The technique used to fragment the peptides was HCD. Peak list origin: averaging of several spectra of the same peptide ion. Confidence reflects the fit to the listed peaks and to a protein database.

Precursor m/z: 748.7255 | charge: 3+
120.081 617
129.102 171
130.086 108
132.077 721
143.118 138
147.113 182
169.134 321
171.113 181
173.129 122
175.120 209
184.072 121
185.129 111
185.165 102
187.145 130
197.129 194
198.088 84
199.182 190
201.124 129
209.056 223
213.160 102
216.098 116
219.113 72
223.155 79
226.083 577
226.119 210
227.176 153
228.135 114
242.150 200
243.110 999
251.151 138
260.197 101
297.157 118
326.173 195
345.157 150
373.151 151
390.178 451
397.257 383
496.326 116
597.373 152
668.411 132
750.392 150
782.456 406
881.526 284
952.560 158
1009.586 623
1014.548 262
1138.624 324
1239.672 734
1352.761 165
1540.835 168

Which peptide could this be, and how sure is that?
{"NQFAGSVSTITEGAVNATVHIK": 0.99}

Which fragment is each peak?
imm(F)	120.081
y1-H2O	129.102
y1-NH3	130.086
int. AV-CO	143.118
y1	147.113
int. AV	171.113
int. TV-CO	173.129
int. AGS-H2O	198.088
int. TV	201.124
int. AGS	216.098
int. FA	219.113
int. HI-CO	223.155
b2-NH3	226.083
int. GAV	228.135
b2	243.110
int. HI	251.151
y2	260.197
b3-NH3	373.151
b3	390.178
y3	397.257
y4	496.326
y5	597.373
y6	668.411
y7	782.456
y8	881.526
y9	952.560
y10	1009.586
y11	1138.624
y12	1239.672
y13	1352.761
y15	1540.835